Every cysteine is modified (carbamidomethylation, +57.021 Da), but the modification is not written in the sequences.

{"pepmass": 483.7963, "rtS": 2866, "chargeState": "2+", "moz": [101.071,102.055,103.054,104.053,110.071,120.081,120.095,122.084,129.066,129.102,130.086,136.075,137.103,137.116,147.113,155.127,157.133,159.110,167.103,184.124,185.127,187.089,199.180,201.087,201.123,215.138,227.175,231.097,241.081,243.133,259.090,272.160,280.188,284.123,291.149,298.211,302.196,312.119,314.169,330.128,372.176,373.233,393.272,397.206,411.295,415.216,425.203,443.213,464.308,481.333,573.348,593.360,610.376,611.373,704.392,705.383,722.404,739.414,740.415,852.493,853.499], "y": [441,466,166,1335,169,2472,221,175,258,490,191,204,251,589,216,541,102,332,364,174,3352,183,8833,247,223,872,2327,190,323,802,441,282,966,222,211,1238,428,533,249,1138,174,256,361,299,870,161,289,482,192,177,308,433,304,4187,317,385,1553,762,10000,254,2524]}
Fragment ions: 185.127 -> y1 +R(+10) | 298.211 -> y2 +L | 411.295 -> y3 +L | 611.373 -> y5 +EA | 740.415 -> y6 +E | 853.499 -> y7 +L | 227.175 -> b2 +LL | 593.360 -> y5-H2O | 722.404 -> y6-H2O | 199.180 -> a2 | 201.087 -> int EA | 215.138 -> int LE-CO | 231.097 -> int EE-CO | 241.081 -> int EE-H2O | 243.133 -> int LE | 259.090 -> int EE | 312.119 -> int EEA-H2O | 314.169 -> int EAL | 330.128 -> int EEA | 372.176 -> int LEE | 443.213 -> int LEEA | 102.055 -> Imm-E
Top hit: LLEEALLR(+10) [very strong, 99%]
Elemental formula: C37[13C]6H77N7[15N]4O13 | Bonds covered: 6 of 7 | Residues the ladder does not order: E4-A5

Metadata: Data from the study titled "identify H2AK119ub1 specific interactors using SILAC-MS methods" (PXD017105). The sample was taken from Homo sapiens. Sample conditions: strain: HEK293T; material: nuclear extract pull-down; extract: mononucleosome pull-down, in-gel digest; bait: H2AK119ub1 mononucleosome and unmodified H2A mononucleosome mixed. Proteolysis was carried out with trypsin. Instrument: Q Exactive; fragmentation: HCD.